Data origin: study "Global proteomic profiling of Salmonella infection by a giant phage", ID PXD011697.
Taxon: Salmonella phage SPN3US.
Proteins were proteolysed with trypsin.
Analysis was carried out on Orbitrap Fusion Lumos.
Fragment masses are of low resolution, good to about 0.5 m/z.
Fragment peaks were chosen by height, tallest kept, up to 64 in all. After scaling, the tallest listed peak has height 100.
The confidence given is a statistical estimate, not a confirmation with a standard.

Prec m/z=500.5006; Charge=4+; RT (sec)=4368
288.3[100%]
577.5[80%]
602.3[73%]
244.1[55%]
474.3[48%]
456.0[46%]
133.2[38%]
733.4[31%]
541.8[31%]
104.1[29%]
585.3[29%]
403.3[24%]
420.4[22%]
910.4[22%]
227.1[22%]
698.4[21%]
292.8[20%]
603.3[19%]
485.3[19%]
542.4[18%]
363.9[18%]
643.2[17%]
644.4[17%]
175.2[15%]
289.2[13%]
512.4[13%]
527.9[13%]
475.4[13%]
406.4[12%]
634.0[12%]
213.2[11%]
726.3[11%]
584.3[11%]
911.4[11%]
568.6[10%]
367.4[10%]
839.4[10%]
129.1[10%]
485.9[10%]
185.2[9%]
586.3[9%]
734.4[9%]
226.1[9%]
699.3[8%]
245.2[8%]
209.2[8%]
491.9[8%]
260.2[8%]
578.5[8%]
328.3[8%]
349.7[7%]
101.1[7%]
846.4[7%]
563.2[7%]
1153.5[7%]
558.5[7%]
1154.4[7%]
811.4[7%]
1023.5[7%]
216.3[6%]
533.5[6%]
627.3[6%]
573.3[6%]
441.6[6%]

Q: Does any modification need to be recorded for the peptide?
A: None.

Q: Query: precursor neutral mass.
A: It comes to 1997.973 Da, via (m/z − 1.00728) × 4.

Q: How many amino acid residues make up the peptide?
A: 18 amino acid residues.

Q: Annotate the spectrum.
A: y1 175.2 | y2 288.3 | y3 403.3 | y4 474.3 | y5 602.3 | y6 733.4 | y6 2+ 367.4 | y7 846.4 | b2 244.1 | b9 2+ 485.3 | b10 2+ 541.8 | b11 1153.5 | b11 2+ 577.5 | b12 2+ 634.0 | y5-H2O 584.3 | b2-H2O 226.1 | b2-NH3 227.1 | a2 216.3 | imm. M 104.1 | y4 13C 475.4 | y5 13C 603.3 | y6 13C 734.4

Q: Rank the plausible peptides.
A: DQPDPHHAALALMQADLR
Confidence: 99%

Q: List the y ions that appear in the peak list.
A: y1, y2, y3, y4, y5, y6 and y7.

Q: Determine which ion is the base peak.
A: At m/z 288.3 the ion is y2, which denotes the last 2 residues (LR), charge 1+.